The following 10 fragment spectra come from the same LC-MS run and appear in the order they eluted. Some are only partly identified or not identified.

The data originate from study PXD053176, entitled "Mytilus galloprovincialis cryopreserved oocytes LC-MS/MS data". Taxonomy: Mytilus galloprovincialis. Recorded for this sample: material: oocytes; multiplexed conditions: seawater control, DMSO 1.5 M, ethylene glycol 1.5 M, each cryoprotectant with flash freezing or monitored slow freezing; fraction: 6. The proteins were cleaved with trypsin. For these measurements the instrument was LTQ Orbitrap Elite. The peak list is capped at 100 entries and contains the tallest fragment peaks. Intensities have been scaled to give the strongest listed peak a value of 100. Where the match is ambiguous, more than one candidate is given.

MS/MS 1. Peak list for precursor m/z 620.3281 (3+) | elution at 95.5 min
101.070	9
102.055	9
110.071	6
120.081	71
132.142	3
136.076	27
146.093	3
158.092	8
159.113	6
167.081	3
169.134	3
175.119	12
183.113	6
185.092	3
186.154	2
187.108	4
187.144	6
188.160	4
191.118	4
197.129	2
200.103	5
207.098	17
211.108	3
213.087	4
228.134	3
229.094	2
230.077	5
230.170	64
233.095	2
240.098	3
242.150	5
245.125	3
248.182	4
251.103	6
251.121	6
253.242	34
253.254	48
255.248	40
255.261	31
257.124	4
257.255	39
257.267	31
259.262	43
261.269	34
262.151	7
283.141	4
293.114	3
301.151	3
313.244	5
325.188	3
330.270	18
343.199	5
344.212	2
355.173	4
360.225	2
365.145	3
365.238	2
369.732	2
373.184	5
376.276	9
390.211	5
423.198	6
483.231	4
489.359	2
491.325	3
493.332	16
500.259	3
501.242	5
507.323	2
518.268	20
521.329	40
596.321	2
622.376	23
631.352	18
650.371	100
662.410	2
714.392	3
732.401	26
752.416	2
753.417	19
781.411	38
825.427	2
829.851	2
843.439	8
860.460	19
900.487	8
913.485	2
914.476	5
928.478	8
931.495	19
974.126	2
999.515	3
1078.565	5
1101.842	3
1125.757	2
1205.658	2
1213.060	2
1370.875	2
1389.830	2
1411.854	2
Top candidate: K(+229.16)YEMFAQTLQQSR [near certain, 98%]
PTMs: a TMT 6/10/11-plex tag on K1
Monoisotopic mass: 1857.9610 Da
Precursor mass error: +0.8 ppm
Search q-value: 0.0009
Stretches of unproven order: K1-Y2
Peak labels: 175.119: y1, 262.151: y2, 390.211: y3, 518.268: y4, 631.352: y5, 732.401: y6, 860.460: y7, 931.495: y8, 1078.565: y9, 521.329: b2, 650.371: b3, 781.411: b4, 928.478: b5, 999.515: b6, 500.259: b6 2+, 158.092: y1-NH3, 245.125: y2-NH3, 373.184: y3-NH3, 501.242: y4-NH3, 251.121: y4-NH3 2+, 714.392: y6-H2O, 843.439: y7-NH3, 913.485: y8-H2O, 914.476: y8-NH3, 330.270: a1, 493.332: a2, 622.376: a3, 753.417: a4, 900.487: a5, 200.103: int. AQ, 242.150: int. LQ, 257.124: int. QQ, 283.141: int. AQT-H2O, 293.114: int. YE, 301.151: int. AQT, 325.188: int. QTL-H2O, 343.199: int. QTL, 101.070: imm. Q, 102.055: imm. E, 120.081: imm. F, 136.076: imm. Y, 230.170: tag ion

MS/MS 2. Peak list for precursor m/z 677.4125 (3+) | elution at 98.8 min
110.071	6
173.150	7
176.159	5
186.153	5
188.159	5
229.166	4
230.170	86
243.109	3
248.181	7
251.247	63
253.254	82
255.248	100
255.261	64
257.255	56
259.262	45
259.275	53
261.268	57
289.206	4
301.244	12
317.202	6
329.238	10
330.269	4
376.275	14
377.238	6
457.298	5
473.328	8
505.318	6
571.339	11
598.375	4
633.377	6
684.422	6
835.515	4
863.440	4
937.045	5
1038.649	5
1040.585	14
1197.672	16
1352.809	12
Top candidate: (+229.16)-VQNLIQN(+0.98)K(+229.16)QEK(+229.16) [toss-up, 60%] or (+229.16)-VQNLIQ(+0.98)NK(+229.16)QEK(+229.16) [long shot, 15%] or something else [long shot, 25%]
Peak labels (top candidate): 376.275: y1, 505.318: y2, 633.377: y3, 329.238: b1, 457.298: b2, 571.339: b3, 684.422: b4, 1040.585: b7, 301.244: a1, 230.170: tag ion

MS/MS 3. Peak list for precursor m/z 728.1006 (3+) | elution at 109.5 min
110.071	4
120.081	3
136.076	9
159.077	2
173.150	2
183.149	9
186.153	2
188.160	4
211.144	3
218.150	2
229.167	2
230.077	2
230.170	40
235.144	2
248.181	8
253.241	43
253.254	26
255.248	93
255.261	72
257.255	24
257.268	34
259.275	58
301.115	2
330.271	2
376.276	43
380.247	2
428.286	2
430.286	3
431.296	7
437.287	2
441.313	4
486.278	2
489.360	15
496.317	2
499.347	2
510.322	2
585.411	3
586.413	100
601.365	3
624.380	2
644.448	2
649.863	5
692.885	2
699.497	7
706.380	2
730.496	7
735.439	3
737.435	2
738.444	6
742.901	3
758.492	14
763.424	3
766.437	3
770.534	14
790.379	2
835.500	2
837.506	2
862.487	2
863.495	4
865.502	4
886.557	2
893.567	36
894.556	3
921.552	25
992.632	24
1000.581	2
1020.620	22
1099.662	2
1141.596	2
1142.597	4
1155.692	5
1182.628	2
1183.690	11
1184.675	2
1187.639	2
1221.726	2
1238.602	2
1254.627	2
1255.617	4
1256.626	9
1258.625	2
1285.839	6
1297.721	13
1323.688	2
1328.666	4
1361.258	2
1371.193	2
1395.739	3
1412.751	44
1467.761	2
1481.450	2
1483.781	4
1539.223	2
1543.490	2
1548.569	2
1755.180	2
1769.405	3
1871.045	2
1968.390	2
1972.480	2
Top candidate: (+229.16)-GK(+229.16)NYVYNN(+0.98)AIPIK(+229.16) [likely, 80%] or (+229.16)-GK(+229.16)NYVYN(+0.98)NAIPIK(+229.16) [long shot, 20%]
Same sequence; the site is what is uncertain.
Peak labels (top candidate): 376.276: y1, 489.360: y2, 586.413: y3, 699.497: y4, 770.534: y5, 644.448: b2, 758.492: b3, 921.552: b4, 1020.620: b5, 1183.690: b6, 1297.721: b7, 1412.751: b8, 1483.781: b9, 1395.739: b8-NH3, 730.496: a3, 992.632: a5, 1155.692: a6, 301.115: int. NN(+0.98)A, 136.076: imm. Y, 230.170: tag ion

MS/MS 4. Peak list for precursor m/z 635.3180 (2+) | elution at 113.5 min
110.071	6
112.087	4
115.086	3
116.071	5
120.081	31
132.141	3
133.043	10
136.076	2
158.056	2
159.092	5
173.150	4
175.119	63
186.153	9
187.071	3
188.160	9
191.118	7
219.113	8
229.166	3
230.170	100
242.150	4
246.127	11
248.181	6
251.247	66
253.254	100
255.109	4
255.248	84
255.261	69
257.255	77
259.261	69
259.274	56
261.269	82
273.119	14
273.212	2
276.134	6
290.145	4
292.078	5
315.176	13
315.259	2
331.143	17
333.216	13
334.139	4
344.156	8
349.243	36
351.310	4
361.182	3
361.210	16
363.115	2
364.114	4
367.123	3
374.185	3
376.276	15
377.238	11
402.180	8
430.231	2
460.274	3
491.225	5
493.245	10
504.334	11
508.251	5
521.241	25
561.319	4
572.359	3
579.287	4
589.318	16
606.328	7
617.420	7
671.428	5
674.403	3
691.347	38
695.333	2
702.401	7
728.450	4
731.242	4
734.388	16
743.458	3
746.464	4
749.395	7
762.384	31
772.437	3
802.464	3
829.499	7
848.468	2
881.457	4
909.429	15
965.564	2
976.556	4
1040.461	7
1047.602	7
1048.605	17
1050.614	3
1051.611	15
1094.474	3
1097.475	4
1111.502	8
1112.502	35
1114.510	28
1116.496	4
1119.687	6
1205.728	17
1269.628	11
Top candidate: (+229.16)-MC(+57.02)LGAFADR [near certain, 99%]
PTMs: a TMT 6/10/11-plex tag on the N-terminus and carbamidomethylation on C2
Monoisotopic mass: 1268.6209 Da
Precursor mass error: +0.5 ppm
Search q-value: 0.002
Termini: one end was not made by the enzyme
Stretches of unproven order: L3-G4
Peak labels: 175.119: y1, 290.145: y2, 361.182: y3, 508.251: y4, 579.287: y5, 749.395: y7, 909.429: y8, 361.210: b1, 521.241: b2, 691.347: b4, 762.384: b5, 273.119: y2-NH3, 344.156: y3-NH3, 491.225: y4-NH3, 333.216: a1, 493.245: a2, 606.328: a3, 734.388: a5, 1269.628: precursor, 112.087: imm. R-NH3, 120.081: imm. F, 133.043: imm. C(cam), 230.170: tag ion

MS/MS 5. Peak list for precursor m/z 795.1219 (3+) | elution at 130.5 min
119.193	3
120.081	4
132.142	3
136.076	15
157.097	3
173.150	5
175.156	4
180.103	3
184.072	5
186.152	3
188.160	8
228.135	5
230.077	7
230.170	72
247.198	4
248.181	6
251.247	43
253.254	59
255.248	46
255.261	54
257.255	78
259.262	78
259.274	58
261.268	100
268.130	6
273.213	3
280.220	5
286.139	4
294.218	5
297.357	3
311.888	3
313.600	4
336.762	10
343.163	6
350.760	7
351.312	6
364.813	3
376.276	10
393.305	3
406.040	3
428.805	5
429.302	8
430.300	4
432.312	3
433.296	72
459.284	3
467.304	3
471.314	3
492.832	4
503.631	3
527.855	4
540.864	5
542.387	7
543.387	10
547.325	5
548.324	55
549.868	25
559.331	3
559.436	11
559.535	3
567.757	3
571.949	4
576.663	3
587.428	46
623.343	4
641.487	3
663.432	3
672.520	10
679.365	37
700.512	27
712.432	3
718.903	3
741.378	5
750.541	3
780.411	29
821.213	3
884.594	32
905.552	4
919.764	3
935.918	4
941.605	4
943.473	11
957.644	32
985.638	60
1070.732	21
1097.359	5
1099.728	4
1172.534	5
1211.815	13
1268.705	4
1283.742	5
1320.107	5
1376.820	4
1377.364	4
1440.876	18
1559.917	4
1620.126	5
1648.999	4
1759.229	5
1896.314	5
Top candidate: (+229.16)-K(+229.16)IPSTLLNDYTMN(+0.98)GK(+229.16) [near certain, 99%]
PTMs: a TMT 6/10/11-plex tag on the N-terminus, a TMT 6/10/11-plex tag on K1, deamidation on N13 and a TMT 6/10/11-plex tag on K15
Monoisotopic mass: 2382.3437 Da
Precursor mass error: +0.1 ppm
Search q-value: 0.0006
Stretches of unproven order: P3-S4
Peak labels: 376.276: y1, 433.296: y2, 548.324: y3, 679.365: y4, 780.411: y5, 943.473: y6, 1172.534: y8, 587.428: b1, 294.218: b1 2+, 700.512: b2, 350.760: b2 2+, 884.594: b4, 985.638: b5, 549.868: b6 2+, 1211.815: b7, 663.432: b8 2+, 1440.876: b9, 741.378: y11-H2O 2+, 540.864: b6-H2O 2+, 712.432: b9-NH3 2+, 559.436: a1, 672.520: a2, 957.644: a5, 268.130: int. PST-H2O, 286.139: int. PST, 343.163: int. LND, 136.076: imm. Y, 230.170: tag ion

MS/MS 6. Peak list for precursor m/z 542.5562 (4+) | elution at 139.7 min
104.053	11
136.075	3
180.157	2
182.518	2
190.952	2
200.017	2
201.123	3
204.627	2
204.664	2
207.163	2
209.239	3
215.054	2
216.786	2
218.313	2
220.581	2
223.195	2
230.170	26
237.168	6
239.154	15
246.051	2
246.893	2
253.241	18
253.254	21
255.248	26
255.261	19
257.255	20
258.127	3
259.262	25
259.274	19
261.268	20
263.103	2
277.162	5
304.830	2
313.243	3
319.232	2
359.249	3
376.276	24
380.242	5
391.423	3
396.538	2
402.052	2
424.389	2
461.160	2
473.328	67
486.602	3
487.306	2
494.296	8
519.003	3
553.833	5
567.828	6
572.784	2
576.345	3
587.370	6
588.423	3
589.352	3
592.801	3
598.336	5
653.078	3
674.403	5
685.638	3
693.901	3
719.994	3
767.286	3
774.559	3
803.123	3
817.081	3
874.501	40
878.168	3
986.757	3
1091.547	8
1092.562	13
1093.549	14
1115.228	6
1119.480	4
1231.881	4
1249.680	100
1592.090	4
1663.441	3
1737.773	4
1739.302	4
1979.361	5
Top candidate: (+229.16)-GK(+229.16)DN(+0.98)LFDLMSNPK(+229.16) [near certain, 99%]
PTMs: a TMT 6/10/11-plex tag on the N-terminus, a TMT 6/10/11-plex tag on K2, deamidation on N4 and a TMT 6/10/11-plex tag on K13
Monoisotopic mass: 2166.1963 Da
Precursor mass error: -0.3 ppm
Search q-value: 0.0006
Stretches of unproven order: G1-D3, L8-M9
Peak labels: 376.276: y1, 473.328: y2, 237.168: y2 2+, 587.370: y3, 674.403: y4, 380.242: b3 2+, 874.501: b4, 494.296: b5 2+, 567.828: b6 2+, 1249.680: b7, 359.249: y1-NH3, 263.103: int. FD, 104.053: imm. M, 230.170: tag ion

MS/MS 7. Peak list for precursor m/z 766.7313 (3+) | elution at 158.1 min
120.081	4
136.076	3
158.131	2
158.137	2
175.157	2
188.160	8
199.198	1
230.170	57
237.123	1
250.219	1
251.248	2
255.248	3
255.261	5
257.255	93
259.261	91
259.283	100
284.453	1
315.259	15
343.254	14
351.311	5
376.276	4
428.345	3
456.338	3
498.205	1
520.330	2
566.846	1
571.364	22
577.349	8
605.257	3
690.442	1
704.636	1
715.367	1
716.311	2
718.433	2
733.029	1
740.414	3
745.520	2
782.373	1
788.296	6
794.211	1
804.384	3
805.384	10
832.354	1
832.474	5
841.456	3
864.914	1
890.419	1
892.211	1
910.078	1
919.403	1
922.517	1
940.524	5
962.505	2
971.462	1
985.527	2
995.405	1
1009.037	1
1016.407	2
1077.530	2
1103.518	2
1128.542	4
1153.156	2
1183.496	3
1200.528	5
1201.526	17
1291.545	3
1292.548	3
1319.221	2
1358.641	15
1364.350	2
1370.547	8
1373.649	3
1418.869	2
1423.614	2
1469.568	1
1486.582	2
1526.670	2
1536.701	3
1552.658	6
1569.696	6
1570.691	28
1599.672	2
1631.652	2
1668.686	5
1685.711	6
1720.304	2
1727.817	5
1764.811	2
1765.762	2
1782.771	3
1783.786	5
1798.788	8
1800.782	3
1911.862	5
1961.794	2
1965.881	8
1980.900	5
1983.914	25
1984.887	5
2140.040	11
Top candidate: (+229.16)-LIDFNNQFDVTYGGSK(+229.16) plus a sodium ion in place of a proton (+21.982 Da), site not determined [very likely, 90%]
Peak labels: 376.276: y1, 520.330: y3, 577.349: y4, 740.414: y5, 841.456: y6, 940.524: y7, 1077.530: y8, 1727.817: y13, 343.254: b1, 456.338: b2, 571.364: b3, 718.433: b4, 832.474: b5, 1358.641: b9, 922.517: y7-H2O, 782.373: y12-NH3 2+, 315.259: a1, 428.345: a2, 690.442: a4, 120.081: imm. F, 136.076: imm. Y, 230.170: tag ion

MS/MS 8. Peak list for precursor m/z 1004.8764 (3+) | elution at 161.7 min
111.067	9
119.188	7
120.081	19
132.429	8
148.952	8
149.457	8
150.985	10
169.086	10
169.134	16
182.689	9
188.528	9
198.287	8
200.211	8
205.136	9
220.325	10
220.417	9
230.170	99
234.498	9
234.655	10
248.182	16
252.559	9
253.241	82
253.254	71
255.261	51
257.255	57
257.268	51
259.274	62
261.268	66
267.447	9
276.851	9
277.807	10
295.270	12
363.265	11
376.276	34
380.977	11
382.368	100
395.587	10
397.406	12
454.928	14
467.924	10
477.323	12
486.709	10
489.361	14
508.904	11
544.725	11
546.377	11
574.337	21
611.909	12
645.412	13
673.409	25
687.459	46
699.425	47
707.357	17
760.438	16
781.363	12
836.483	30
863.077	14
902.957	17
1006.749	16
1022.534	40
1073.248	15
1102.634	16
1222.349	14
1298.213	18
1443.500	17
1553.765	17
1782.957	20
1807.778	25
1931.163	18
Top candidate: (+229.16)-VTGSVSFDSTN(+0.98)GVQSTISLNTPLTK(+229.16) [likely, 70%] or (+229.16)-VTGSVSFDSTNGVQSTISLN(+0.98)TPLTK(+229.16) [long shot, 5%] or something else [long shot, 25%]
Peak labels (top candidate): 376.276: y1, 477.323: y2, 687.459: y4, 574.337: b4, 673.409: b5, 760.438: b6, 1022.534: b8, 645.412: a5, 120.081: imm. F, 230.170: tag ion

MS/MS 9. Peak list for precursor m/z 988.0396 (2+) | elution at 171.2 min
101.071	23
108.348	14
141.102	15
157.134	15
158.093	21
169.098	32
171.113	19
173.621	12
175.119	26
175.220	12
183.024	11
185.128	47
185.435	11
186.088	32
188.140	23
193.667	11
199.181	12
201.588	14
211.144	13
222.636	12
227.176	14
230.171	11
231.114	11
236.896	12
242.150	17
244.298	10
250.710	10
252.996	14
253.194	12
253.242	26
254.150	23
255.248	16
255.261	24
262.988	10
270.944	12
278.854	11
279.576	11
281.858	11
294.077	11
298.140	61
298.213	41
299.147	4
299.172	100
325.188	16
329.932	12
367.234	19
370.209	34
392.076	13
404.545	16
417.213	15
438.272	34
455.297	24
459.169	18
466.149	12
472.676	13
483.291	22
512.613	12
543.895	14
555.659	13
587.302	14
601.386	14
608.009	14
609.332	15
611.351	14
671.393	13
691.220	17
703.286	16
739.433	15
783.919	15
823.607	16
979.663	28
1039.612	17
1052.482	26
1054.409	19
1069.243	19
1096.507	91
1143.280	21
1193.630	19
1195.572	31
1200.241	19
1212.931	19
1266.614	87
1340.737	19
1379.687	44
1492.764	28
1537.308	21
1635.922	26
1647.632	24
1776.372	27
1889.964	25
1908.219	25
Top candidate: IGQLALIAVPAEFTTMSGR [very likely, 90%]
PTMs: none
Monoisotopic mass: 1974.0608 Da
Precursor mass error: +1.9 ppm
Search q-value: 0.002
Stretches of unproven order: I1-G2, L4-A5, P10-G18
Peak labels: 175.119: y1, 1096.507: y10, 1195.572: y11, 1266.614: y12, 1379.687: y13, 1492.764: y14, 171.113: b2, 299.172: b3, 483.291: b5, 158.093: y1-NH3, 455.297: a5, 298.140: int. PAE, 298.213: int. LAL, 370.209: int. GQLA, 101.071: imm. Q

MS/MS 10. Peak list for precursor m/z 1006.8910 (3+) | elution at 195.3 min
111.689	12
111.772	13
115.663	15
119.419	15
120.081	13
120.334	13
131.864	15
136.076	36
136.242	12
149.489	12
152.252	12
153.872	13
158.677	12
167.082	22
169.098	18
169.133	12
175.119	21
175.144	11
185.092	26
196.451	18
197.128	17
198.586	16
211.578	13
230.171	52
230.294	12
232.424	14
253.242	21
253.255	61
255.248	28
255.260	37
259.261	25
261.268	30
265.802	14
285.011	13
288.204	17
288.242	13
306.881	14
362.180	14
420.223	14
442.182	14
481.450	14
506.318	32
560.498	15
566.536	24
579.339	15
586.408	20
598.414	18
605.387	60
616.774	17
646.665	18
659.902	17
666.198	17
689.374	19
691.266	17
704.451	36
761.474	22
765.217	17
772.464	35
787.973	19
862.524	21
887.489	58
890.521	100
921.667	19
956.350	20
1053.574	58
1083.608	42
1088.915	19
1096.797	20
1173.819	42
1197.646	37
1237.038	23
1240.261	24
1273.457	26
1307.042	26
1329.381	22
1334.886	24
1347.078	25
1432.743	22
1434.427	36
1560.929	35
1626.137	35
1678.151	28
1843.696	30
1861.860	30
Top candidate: (+229.16)-YIVVGEYPAPSLFGVNPVN(+0.98)GQVSIIR [very likely, 90%]
PTMs: a TMT 6/10/11-plex tag on the N-terminus and deamidation on N19
Monoisotopic mass: 3017.6429 Da
Precursor mass error: +2.7 ppm
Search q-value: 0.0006
Stretches of unproven order: Y1-I2, P8-V15, P17-V18, G20-I24
Peak labels: 175.119: y1, 288.204: y2, 772.464: y7, 887.489: y8, 1083.608: y10, 1197.646: y11, 506.318: b2, 605.387: b3, 704.451: b4, 761.474: b5, 890.521: b6, 1053.574: b7, 862.524: a6, 120.081: imm. F, 136.076: imm. Y, 230.171: tag ion